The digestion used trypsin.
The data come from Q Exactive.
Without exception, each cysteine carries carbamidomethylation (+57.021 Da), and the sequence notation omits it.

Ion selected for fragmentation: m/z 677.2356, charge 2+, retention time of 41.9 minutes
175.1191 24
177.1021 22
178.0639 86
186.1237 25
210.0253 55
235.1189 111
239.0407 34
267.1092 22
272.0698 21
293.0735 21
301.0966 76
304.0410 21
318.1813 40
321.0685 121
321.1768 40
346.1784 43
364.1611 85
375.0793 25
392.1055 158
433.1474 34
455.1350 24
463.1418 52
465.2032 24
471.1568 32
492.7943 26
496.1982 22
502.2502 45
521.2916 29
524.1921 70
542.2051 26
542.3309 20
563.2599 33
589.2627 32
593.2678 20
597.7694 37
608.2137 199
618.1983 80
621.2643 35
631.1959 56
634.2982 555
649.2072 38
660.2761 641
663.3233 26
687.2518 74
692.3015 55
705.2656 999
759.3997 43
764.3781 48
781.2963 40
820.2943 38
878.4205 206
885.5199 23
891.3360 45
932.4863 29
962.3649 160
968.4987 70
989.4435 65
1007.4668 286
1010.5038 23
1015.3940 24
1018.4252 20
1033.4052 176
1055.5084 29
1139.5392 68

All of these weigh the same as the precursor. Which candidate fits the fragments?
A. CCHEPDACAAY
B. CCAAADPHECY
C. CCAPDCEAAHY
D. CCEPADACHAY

Pick B, CCAAADPHECY. Matching b and y ions: 2 for A, 11 for B, 4 for C and 3 for D.

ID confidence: high
Fragment matches: y3+ 471.1568; y4+ 608.2137; y5+ 705.2656; y6+ 820.2943; y7+ 891.3360; y8+ 962.3649; y9+ 1033.4052; b2+ 321.0685; b3+ 392.1055; b4+ 463.1418; b6+ 649.2072; y5-H2O+ 687.2518; y9-H2O+ 1015.3940; b6-H2O+ 631.1959; a2+ 293.0735; int. PHE 364.1611; int. PHEC 524.1921